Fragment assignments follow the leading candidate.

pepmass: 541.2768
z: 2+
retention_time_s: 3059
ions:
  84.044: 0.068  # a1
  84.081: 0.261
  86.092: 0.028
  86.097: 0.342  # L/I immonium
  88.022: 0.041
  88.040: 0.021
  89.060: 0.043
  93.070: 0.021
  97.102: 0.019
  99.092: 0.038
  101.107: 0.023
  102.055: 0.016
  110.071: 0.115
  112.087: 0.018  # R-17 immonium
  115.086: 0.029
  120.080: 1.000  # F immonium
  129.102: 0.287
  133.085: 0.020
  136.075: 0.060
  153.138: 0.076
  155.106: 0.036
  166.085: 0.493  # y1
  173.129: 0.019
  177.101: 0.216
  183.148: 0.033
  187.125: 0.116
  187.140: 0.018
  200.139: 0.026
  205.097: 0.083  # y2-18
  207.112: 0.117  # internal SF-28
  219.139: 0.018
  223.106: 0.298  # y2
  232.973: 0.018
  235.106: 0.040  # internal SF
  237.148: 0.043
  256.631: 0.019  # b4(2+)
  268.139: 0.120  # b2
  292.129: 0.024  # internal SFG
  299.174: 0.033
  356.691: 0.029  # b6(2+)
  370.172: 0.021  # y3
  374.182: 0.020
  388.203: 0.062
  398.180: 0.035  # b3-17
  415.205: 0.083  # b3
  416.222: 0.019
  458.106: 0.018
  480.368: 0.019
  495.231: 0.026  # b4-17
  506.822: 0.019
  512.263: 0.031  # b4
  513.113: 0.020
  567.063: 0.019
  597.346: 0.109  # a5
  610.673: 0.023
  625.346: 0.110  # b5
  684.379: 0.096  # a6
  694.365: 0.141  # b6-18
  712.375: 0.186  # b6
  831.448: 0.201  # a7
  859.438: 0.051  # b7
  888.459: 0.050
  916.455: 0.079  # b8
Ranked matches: {"(-17.03)-QRFPLSFGF": "good"}
Error: -0.2 ppm | Matched intensity: 66% | Cleavages seen: 7 of 8 | Measured neutral mass: 1080.539 Da | Stretches of unproven order: Q1-R2

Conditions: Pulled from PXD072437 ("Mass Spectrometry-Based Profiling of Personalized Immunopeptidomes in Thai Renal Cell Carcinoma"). The sample was taken from Homo sapiens. Recorded for this sample: material: kidney tumour tissue; clinical group: renal cell carcinoma; extract: HLA class I immunopeptides (W6/32 immunoprecipitation); fraction: 11. Sample preparation did not include digestion with a protease. Instrument used: Q Exactive HF.